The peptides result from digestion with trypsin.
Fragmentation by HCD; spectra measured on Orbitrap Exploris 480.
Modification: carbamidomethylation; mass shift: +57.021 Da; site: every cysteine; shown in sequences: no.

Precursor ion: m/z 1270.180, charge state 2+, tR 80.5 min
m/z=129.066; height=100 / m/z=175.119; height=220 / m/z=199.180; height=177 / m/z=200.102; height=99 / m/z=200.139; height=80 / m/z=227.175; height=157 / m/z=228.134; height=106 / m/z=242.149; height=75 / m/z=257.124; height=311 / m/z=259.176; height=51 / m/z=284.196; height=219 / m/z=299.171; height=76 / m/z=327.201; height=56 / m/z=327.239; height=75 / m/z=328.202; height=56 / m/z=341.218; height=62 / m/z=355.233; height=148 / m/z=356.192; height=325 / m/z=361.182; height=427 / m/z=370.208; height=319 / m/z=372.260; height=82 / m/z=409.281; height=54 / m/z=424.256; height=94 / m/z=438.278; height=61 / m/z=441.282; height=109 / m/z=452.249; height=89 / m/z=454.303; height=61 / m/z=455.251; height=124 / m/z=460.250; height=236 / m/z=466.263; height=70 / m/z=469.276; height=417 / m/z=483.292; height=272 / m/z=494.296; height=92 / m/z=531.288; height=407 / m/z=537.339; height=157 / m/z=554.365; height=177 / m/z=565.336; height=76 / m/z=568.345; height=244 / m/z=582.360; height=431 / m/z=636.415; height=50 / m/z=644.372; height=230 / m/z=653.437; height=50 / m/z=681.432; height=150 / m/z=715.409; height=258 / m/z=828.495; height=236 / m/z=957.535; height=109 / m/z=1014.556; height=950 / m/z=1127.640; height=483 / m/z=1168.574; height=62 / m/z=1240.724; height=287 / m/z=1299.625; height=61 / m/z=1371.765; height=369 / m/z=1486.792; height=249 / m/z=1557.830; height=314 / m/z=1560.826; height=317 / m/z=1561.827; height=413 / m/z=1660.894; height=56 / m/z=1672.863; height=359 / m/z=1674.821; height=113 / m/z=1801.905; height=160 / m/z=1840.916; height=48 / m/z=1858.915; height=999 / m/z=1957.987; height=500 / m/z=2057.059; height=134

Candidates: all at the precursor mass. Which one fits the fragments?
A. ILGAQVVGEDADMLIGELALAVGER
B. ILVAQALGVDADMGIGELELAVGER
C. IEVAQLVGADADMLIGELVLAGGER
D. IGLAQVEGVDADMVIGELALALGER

ILGAQVVGEDADMLIGELALAVGER, choice A.

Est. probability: 0.99
Ions assigned:
m/z 1858.915: y18
m/z 1014.556: y10
m/z 1957.987: y19
m/z 1127.640: y11
m/z 582.360: b6
m/z 361.182: y3
m/z 531.288: y5
m/z 1371.765: y13
m/z 1672.863: y16
m/z 356.192: internal GAQV
m/z 370.208: internal LGAQ
m/z 1557.830: y15
m/z 257.124: internal GAQ
m/z 1240.724: y12
m/z 483.292: b5
m/z 715.409: y7
m/z 1486.792: y14
m/z 460.250: y4
m/z 828.495: y8
m/z 644.372: y6
m/z 175.119: y1
m/z 284.196: b3
m/z 199.180: a2
m/z 554.365: a6
m/z 1801.905: y17
m/z 227.175: b2
m/z 681.432: b7
m/z 355.233: b4
m/z 2057.059: y20
m/z 957.535: y9
m/z 228.134: internal QV
m/z 129.066: internal GA
m/z 200.102: internal AQ
m/z 200.139: internal QV-CO
m/z 299.171: internal AQV
m/z 565.336: b6-NH3
m/z 327.239: a4
m/z 242.149: internal LGA
m/z 466.263: b5-NH3
m/z 341.218: internal LAVG
m/z 1168.574: b12
m/z 1299.625: b13
m/z 327.201: internal QVV
m/z 653.437: a7
m/z 1840.916: y18-H2O